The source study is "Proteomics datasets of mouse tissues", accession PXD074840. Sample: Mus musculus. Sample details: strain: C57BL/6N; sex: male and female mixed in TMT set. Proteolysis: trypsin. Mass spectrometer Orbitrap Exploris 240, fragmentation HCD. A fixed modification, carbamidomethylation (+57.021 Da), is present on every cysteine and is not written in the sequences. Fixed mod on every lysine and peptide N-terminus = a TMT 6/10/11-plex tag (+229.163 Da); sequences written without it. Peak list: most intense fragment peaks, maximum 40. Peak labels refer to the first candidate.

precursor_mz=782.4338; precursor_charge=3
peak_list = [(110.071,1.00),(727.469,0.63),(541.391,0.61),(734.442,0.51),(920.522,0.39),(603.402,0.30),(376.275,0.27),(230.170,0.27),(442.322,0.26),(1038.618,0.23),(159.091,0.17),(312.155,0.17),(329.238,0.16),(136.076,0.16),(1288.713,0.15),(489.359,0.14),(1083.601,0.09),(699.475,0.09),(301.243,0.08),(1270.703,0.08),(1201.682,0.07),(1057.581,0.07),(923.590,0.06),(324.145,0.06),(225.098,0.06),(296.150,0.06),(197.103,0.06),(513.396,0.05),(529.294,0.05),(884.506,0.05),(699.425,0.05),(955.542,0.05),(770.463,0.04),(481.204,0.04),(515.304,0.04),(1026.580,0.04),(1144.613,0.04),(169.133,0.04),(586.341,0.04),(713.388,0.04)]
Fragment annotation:
376.28: y1
489.36: y2
603.40: y3
734.44: y4
920.52: y5
1057.58: y6
529.29: y6++
1144.61: y7
329.24: b1
442.32: b2
541.39: b3
727.47: b4
923.59: b6
1038.62: b7
1201.68: b8
1288.71: b9
713.39: b10++
1270.70: b9-H2O
301.24: a1
513.40: a3
699.48: a4
197.10: SH-CO internal
225.10: SH internal
296.15: HW-CO internal
312.16: PVD internal
324.15: HW internal
110.07: Imm-H
136.08: Imm-Y
159.09: Imm-W
230.17: tag ion
Possible peptides: {"VLVWPVDYSHWMNIK": 0.99}
Monoisotopic mass: 2344.2808 Da | Error: -0.5 ppm | Intensity explained: 93% | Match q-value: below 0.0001